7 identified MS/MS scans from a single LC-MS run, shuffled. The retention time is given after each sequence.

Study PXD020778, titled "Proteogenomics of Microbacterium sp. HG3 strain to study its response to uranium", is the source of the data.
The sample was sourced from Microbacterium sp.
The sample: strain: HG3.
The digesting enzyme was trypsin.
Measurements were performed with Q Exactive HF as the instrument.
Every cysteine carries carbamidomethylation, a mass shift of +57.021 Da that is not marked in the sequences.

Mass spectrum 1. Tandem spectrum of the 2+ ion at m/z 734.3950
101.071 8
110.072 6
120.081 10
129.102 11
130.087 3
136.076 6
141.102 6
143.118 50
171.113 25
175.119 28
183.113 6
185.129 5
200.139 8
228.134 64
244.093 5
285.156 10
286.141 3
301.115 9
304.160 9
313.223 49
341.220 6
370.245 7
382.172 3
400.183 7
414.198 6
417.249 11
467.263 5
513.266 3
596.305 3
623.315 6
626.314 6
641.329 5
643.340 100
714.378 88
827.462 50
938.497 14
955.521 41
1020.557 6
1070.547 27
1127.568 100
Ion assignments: 175.12 (y1) | 304.16 (y2) | 417.25 (y3) | 643.34 (y5) | 714.38 (y6) | 827.46 (y7) | 955.52 (y8) | 1070.55 (y9) | 1127.57 (y10) | 171.11 (b2) | 228.13 (b3) | 341.22 (b4) | 513.27 (b6) | 641.33 (b7) | 626.31 (y5-NH3) | 938.50 (y8-NH3) | 623.32 (b7-H2O) | 143.12 (a2) | 200.14 (a3) | 313.22 (a4) | 185.13 (internal LA) | 244.09 (internal DQ) | 285.16 (internal GGIG) | 286.14 (internal IGD) | 301.12 (internal GDQ) | 414.20 (internal IGDQ) | 101.07 (immonium Q)
Candidates, best first:
1. LGGIGDQLAPEIER - very strong, 99%
Elution time: 65.2 minutes

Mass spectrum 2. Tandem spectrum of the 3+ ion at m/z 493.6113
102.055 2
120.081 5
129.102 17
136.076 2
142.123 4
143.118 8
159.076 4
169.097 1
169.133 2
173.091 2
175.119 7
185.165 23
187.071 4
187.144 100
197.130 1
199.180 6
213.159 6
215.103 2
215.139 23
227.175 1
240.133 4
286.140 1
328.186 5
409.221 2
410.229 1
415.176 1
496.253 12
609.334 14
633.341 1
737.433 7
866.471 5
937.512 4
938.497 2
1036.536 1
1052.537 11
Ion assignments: 175.12 (y1) | 409.22 (y3) | 496.25 (y4) | 609.33 (y5) | 737.43 (y6) | 866.47 (y7) | 937.51 (y8) | 1052.54 (y9) | 215.14 (b2) | 197.13 (b2-H2O) | 187.14 (a2) | 159.08 (internal DA-CO) | 185.17 (internal LV-CO) | 187.07 (internal DA) | 199.18 (internal LL-CO) | 213.16 (internal LV) | 215.10 (internal VD) | 227.18 (internal LL) | 286.14 (internal VDA) | 328.19 (internal LVD) | 102.06 (immonium E) | 120.08 (immonium F)
Candidates, best first:
1. TLLVDAEKLSSFR - very strong, 99%
Elution time: 69.2 minutes

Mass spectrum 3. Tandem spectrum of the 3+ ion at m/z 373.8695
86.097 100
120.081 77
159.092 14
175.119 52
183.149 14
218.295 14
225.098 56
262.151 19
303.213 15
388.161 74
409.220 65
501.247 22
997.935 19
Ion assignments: 175.12 (y1) | 262.15 (y2) | 409.22 (y3) | 225.10 (b2) | 388.16 (b3) | 501.25 (b4) | 86.10 (immonium L/I) | 120.08 (immonium F)
Candidates, best first:
1. SHYLPLFSR - very strong, 99%
Elution time: 48.7 minutes

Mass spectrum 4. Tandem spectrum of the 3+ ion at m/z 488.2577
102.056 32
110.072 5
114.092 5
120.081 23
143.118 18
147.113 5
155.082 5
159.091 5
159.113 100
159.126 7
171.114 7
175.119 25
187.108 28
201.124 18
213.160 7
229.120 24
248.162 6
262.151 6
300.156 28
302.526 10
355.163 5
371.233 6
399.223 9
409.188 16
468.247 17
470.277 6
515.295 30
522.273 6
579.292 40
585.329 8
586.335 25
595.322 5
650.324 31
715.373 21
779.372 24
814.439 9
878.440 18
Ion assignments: 175.12 (y1) | 262.15 (y2) | 409.19 (y3) | 522.27 (y4) | 579.29 (y5) | 650.32 (y6) | 779.37 (y7) | 878.44 (y8) | 187.11 (b2) | 585.33 (b6) | 515.30 (y5-CH4SO) | 586.34 (y6-CH4SO) | 715.37 (y7-CH4SO) | 814.44 (y8-CH4SO) | 355.16 (b4-H2O) | 468.25 (b5-H2O) | 159.11 (a2) | 143.12 (internal VA-CO) | 171.11 (internal VA) | 201.12 (internal DL-CO) | 213.16 (internal LV) | 229.12 (internal DL) | 300.16 (internal ADL) | 399.22 (internal VADL) | 102.06 (immonium E)
Candidates, best first:
1. SVADLVVEAGLM[+15.9949]SR - very strong, 99%
Elution time: 83.3 minutes

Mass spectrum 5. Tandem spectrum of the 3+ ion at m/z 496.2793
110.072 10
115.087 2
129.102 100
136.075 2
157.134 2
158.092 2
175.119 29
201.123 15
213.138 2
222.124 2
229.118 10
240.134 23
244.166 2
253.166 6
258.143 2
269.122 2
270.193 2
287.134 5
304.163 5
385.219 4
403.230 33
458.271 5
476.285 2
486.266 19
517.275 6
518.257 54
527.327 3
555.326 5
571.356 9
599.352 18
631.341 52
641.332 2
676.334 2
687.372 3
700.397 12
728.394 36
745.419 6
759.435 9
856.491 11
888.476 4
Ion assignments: 175.12 (y1) | 304.16 (y2) | 403.23 (y3) | 518.26 (y4) | 631.34 (y5) | 759.44 (y6) | 888.48 (y7) | 687.37 (y11^2+) | 270.19 (b2) | 385.22 (b3) | 486.27 (b4) | 599.35 (b5) | 728.39 (b6) | 856.49 (b7) | 158.09 (y1-NH3) | 287.13 (y2-NH3) | 253.17 (b2-NH3) | 476.29 (b8-H2O^2+) | 458.27 (a4) | 571.36 (a5) | 700.40 (a6) | 201.12 (internal LD-CO) | 229.12 (internal LD) | 240.13 (internal EK-H2O) | 258.14 (internal EK)
Candidates, best first:
1. LRDTIEKLDVER - very strong, 99%
Elution time: 24.3 minutes

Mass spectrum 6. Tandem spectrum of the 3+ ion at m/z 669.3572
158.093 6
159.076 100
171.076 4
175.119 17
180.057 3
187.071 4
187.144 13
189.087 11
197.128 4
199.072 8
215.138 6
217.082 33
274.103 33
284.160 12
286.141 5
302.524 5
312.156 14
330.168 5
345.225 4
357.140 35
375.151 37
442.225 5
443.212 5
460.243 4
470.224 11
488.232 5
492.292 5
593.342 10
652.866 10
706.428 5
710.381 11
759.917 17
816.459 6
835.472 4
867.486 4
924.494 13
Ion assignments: 175.12 (y1) | 345.23 (y3) | 492.29 (y4) | 593.34 (y5) | 706.43 (y6) | 835.47 (y7) | 652.87 (y11^2+) | 710.38 (y12^2+) | 759.92 (y13^2+) | 816.46 (y14^2+) | 924.49 (y16^2+) | 159.08 (b2) | 274.10 (b3) | 375.15 (b4) | 488.23 (b5) | 158.09 (y1-NH3) | 357.14 (b4-H2O) | 470.22 (b5-H2O) | 460.24 (a5) | 187.07 (internal AD) | 187.14 (internal TI-CO) | 189.09 (internal DT-CO) | 197.13 (internal TI-H2O) | 199.07 (internal DT-H2O) | 215.14 (internal TI) | 217.08 (internal DT) | 286.14 (internal VDA) | 312.16 (internal DTI-H2O) | 330.17 (internal DTI)
Candidates, best first:
1. SADTIVDALERELTFLGR - very strong, 99%
Elution time: 126.3 minutes

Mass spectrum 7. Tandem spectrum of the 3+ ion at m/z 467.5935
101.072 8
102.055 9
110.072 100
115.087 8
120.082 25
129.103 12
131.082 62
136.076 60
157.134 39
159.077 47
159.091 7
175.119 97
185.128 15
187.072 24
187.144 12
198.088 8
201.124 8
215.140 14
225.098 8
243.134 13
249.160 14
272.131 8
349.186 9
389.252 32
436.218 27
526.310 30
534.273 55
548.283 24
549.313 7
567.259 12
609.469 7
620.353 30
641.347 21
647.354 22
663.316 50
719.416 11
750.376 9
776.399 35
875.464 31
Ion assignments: 175.12 (y1) | 389.25 (y3) | 526.31 (y4) | 548.28 (b4) | 647.35 (b5) | 875.46 (b7) | 249.16 (a2) | 187.14 (internal TL-CO) | 215.14 (internal TL) | 110.07 (immonium H) | 136.08 (immonium Y)
Candidates, best first:
1. YLRDVLDHTLR - very strong, 99%
Elution time: 41.9 minutes